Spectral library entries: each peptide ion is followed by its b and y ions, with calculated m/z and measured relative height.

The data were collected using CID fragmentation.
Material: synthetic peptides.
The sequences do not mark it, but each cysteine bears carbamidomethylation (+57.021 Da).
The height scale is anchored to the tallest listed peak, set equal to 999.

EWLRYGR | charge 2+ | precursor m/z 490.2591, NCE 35
175.119(47) = y1
232.140(68) = y2
276.156(18) = y4++
293.161(1) = b4++
316.129(33) = b2
332.698(36) = y5++
395.204(277) = y3
403.203(6) = b6++
425.738(999) = y6++
429.213(9) = b3
551.305(29) = y4
585.314(51) = b4
664.389(33) = y5
748.378(13) = b5
805.399(85) = b6
850.468(4) = y6

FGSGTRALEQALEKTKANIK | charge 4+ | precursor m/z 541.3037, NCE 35
205.097(44) = b2
223.142(1) = y4++
225.478(2) = y6+++
260.197(14) = y2
268.176(4) = y7+++
287.190(3) = y5++
292.129(11) = b3
303.653(2) = b6++
311.191(6) = y8+++
337.713(15) = y6++
339.172(6) = b7++
348.885(9) = y9+++
349.151(9) = b4
372.564(20) = y10+++
374.240(8) = y3
395.714(10) = b8++
401.761(41) = y7++
415.250(9) = y11+++
445.277(14) = y4
450.198(7) = b5
458.265(17) = y12+++
460.235(27) = b9++
466.282(16) = y8++
495.959(14) = y13+++
519.638(39) = y14+++
522.824(368) = y9++
524.265(31) = b10++
558.343(74) = y10++
559.783(25) = b11++
571.672(15) = y15+++
573.313(13) = b16+++
573.372(13) = y5
596.992(6) = b17+++
605.355(56) = y16+++
606.299(21) = b6
616.325(36) = b12++
622.372(71) = y11++
624.362(151) = y17+++
653.372(982) = y18+++
672.380(999) = y19+++
672.701(999) = b19+++
674.420(63) = y6
677.337(29) = b7
680.846(25) = b13++
686.893(75) = y12++
743.435(9) = y13++
744.894(10) = b14++
778.954(6) = y14++
790.421(6) = b8
795.418(5) = b15++
802.515(8) = y7
859.465(1) = b16++
907.528(3) = y16++
919.463(8) = b9
931.557(6) = y8
1008.547(1) = b19++
1044.641(1) = y9
1047.522(1) = b10
1115.678(1) = y10
1118.559(1) = b11
1231.643(1) = b12
1360.686(1) = b13

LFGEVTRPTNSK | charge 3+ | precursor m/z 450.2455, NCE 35
147.113(1) = y1
225.121(1) = y4++
234.145(18) = y2
261.160(67) = b2
273.648(1) = y5++
318.181(3) = b3
348.188(1) = y3
351.698(2) = y6++
402.222(16) = y7++
402.224(16) = b7++
501.274(1) = b9++
516.278(14) = y9++
544.788(999) = y10++
558.296(1) = b10++
601.812(1) = b11++
618.323(214) = y11++
647.340(1) = b6
702.389(1) = y6
803.437(1) = y7
803.441(1) = b7
902.505(1) = y8

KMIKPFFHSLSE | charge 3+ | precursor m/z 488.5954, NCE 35
148.060(127) = y1
187.117(2) = b3++
235.092(405) = y2
260.143(17) = b2
348.177(15) = y3
360.172(17) = y6++
373.225(79) = b6++
373.227(79) = b3
433.706(422) = y7++
435.209(31) = y4
446.759(11) = b7++
482.232(7) = y8++
501.322(39) = b4
515.289(64) = b8++
546.280(31) = y9++
558.805(93) = b9++
572.267(31) = y5
598.375(111) = b5
602.822(97) = y10++
615.347(999) = b10++
658.863(957) = b11++
668.342(655) = y11++
719.336(16) = y6
745.443(7) = b6
866.404(4) = y7
892.511(3) = b7
963.457(44) = y8
1029.570(1) = b8
1091.552(6) = y9
1116.602(1) = b9

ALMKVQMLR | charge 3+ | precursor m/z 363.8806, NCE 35
144.605(1) = y2++
175.119(8) = y1
185.128(403) = b2
210.125(2) = y3++
222.636(1) = b4++
272.170(6) = b5++
274.155(5) = y4++
288.203(16) = y2
316.169(10) = b3
323.689(3) = y5++
336.199(14) = b6++
401.719(3) = b7++
419.243(36) = y3
444.264(3) = b4
453.257(999) = y7++
458.261(6) = b8++
509.799(183) = y8++
543.332(5) = b5
547.302(14) = y4
646.370(45) = y5
671.391(5) = b6
774.465(3) = y6
802.431(1) = b7

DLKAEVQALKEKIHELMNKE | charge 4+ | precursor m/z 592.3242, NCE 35
229.118(33) = b2
261.123(3) = y4++
276.155(32) = y2
279.150(2) = b5++
328.684(16) = b6++
357.213(34) = b3
366.217(2) = b10+++
381.206(4) = y9+++
382.186(9) = y6++
390.198(30) = y3
392.714(31) = b7++
409.231(2) = b11+++
424.220(6) = y10+++
428.232(93) = b8++
428.250(93) = b4
450.716(100) = y7++
451.929(14) = b12+++
466.919(34) = y11+++
489.624(11) = b13+++
504.613(63) = y12+++
507.258(49) = y8++
521.239(59) = y4
528.292(48) = y13+++
548.822(16) = b10++
557.293(82) = b5
571.305(91) = y9++
578.325(225) = b15+++
604.001(131) = y15+++
613.343(21) = b11++
616.019(228) = b16+++
634.323(135) = y5
635.827(120) = y10++
647.015(200) = y16+++
656.361(58) = b6
659.699(248) = b17+++
677.390(59) = b12++
697.714(280) = b18+++
699.874(221) = y11++
713.393(999) = y18+++
733.932(30) = b13++
740.412(547) = b19+++
751.087(22) = y19+++
756.416(133) = y12++
763.365(103) = y6
784.420(66) = b7
791.935(179) = y13++
802.462(62) = b14++
855.457(77) = b8
866.983(32) = b15++
900.424(36) = y7
905.498(39) = y15++
923.525(61) = b16++
968.541(29) = b9
970.019(27) = y16++
989.046(41) = b17++
1005.538(41) = y17++
1013.508(11) = y8
1046.067(34) = b18++
1069.586(1) = y18++
1096.636(4) = b10
1141.603(6) = y9
1225.679(1) = b11
1270.646(4) = y10
1398.741(1) = y11
1466.858(1) = b13

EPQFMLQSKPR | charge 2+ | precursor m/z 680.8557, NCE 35
227.103(8) = b2
272.172(308) = y2
308.182(4) = y5++
355.161(15) = b3
400.267(105) = y3
430.245(15) = y7++
487.299(284) = y4
502.230(22) = b4
503.779(45) = y8++
545.273(8) = b9++
567.808(265) = y9++
593.800(6) = b10++
615.357(541) = y5
616.334(999) = y10++
633.270(45) = b5
728.441(389) = y6
746.354(48) = b6
859.482(200) = y7
874.413(38) = b7
961.445(28) = b8
1006.550(126) = y8
1089.540(60) = b9
1134.609(22) = y9
1186.593(12) = b10

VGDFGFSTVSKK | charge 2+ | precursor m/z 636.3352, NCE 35
272.124(234) = b3
275.208(29) = y2
362.240(138) = y3
398.732(23) = y7++
419.193(69) = b4
427.243(34) = y8++
461.308(75) = y4
476.214(71) = b5
500.777(999) = y9++
558.290(466) = y10++
562.356(139) = y5
563.282(41) = b11++
586.801(608) = y11++
623.282(94) = b6
649.388(380) = y6
710.314(18) = b7
796.456(331) = y7
811.362(25) = b8
853.478(816) = y8
910.430(38) = b9
997.463(32) = b10
1000.546(261) = y9
1115.573(70) = y10
1125.557(70) = b11
1172.595(57) = y11

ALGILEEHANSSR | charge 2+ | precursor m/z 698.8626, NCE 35
242.150(109) = b3
262.151(18) = y2
336.165(7) = y6++
349.183(78) = y3
355.234(175) = b4
400.686(35) = y7++
463.226(296) = y4
465.207(30) = y8++
468.318(65) = b5
521.749(360) = y9++
534.263(351) = y5
568.291(21) = b11++
578.291(154) = y10++
597.361(95) = b6
606.802(897) = y11++
611.807(9) = b12++
663.344(115) = y12++
671.322(653) = y6
726.403(71) = b7
800.365(655) = y7
863.462(217) = b8
929.407(905) = y8
934.499(225) = b9
1042.491(999) = y9
1048.542(97) = b10
1135.574(45) = b11
1155.575(24) = y10
1212.597(131) = y11
1222.606(34) = b12

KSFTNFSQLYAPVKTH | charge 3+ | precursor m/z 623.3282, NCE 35
182.105(1) = b3++
216.134(19) = b2
257.124(21) = y2
291.174(203) = y5++
326.692(123) = y6++
363.184(24) = b6++
363.203(24) = b3
385.219(61) = y3
406.701(27) = b7++
408.224(72) = y7++
464.250(54) = b4
464.766(54) = y8++
470.730(10) = b8++
484.288(45) = y4
527.272(126) = b9++
528.795(38) = y9++
572.311(24) = y10++
578.293(46) = b5
581.341(999) = y5
608.803(123) = b10++
644.322(87) = b11++
645.846(14) = y11++
652.378(444) = y6
702.867(26) = y12++
725.362(57) = b6
742.383(14) = b13++
753.391(46) = y13++
806.430(16) = b14++
812.394(38) = b7
815.441(380) = y7
826.925(132) = y14++
856.954(160) = b15++
870.441(699) = y15++
928.525(85) = y8
940.452(186) = b8
1053.536(262) = b9
1056.584(9) = y9
1143.616(14) = y10
1216.600(56) = b10
1287.637(61) = b11
1290.684(3) = y11
1483.758(2) = b13

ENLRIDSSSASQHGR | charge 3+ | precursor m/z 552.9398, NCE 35
175.119(54) = y1
185.103(50) = y3++
232.140(267) = y2
244.093(74) = b2
249.133(30) = y4++
257.143(3) = b4++
292.649(257) = y5++
328.167(218) = y6++
357.177(21) = b3
369.199(615) = y3
371.683(268) = y7++
414.714(52) = b7++
415.199(89) = y8++
458.715(504) = y9++
497.258(441) = y4
501.746(54) = b9++
513.278(73) = b4
516.229(55) = y10++
537.265(125) = b10++
572.771(74) = y11++
580.781(37) = b11++
584.290(999) = y5
626.362(45) = b5
650.821(113) = y12++
655.327(387) = y6
707.363(259) = y13++
713.339(189) = b13++
741.389(358) = b6
742.359(392) = y7
764.385(112) = y14++
828.421(123) = b7
829.391(128) = y8
915.453(208) = b8
916.423(81) = y9
1002.485(141) = b9
1031.450(10) = y10
1073.522(101) = b10
1144.534(13) = y11
1160.554(32) = b11
1288.613(31) = b12

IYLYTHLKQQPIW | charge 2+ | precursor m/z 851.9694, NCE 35
277.155(86) = b2
318.181(24) = y2
390.239(71) = b3
396.208(18) = b6++
400.227(1) = y6++
415.234(228) = y3
525.298(81) = y8++
543.293(38) = y4
553.302(61) = b4
575.822(11) = y9++
644.856(29) = b10++
654.350(30) = b5
657.354(72) = y10++
671.351(38) = y5
693.382(134) = b11++
713.896(156) = y11++
749.924(999) = b12++
791.409(109) = b6
799.446(231) = y6
904.493(231) = b7
912.530(135) = y7
1032.588(112) = b8
1049.589(162) = y8
1150.637(129) = y9
1160.646(72) = b9
1288.705(567) = b10
1313.700(62) = y10
1385.758(7) = b11
1426.784(22) = y11
1498.842(3) = b12